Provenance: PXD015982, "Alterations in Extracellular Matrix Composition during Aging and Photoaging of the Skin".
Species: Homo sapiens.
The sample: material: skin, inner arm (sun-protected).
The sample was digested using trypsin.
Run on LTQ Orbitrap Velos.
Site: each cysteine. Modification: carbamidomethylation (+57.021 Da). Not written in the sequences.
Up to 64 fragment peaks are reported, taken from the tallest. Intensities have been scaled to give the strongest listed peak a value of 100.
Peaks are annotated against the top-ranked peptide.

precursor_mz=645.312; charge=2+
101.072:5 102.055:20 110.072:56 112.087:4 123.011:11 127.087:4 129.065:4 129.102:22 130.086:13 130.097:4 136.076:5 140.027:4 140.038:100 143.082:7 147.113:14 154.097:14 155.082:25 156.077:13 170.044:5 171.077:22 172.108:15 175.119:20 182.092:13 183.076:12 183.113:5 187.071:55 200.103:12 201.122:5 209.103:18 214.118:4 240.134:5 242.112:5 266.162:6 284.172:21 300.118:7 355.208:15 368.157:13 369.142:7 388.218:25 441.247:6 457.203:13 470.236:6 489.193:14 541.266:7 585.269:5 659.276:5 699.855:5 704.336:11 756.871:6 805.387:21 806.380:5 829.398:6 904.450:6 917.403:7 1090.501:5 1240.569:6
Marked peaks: a_1 = 101.07, Imm-E = 102.06, Imm-H = 110.07, y_1-H2O = 129.10, y_1-NH3 = 130.09, Imm-Y = 136.08, y_1 = 147.11, a_2 = 172.11, b_2-H2O = 182.09, b_2-NH3 = 183.08, b_2 = 200.10, y_2-H2O = 266.16, y_2 = 284.17, y_3 = 355.21, b_4-H2O = 368.16, b_4-NH3 = 369.14, y_4 = 470.24, y_5 = 541.27, y_6 = 704.34, y_7 = 805.39, y_8 = 904.45, b_9-H2O = 917.40
Peptide call: QAGEVTYADAHK (almost certain)
Mods: none | Matched intensity: 41% | Observed mass: 1288.609 Da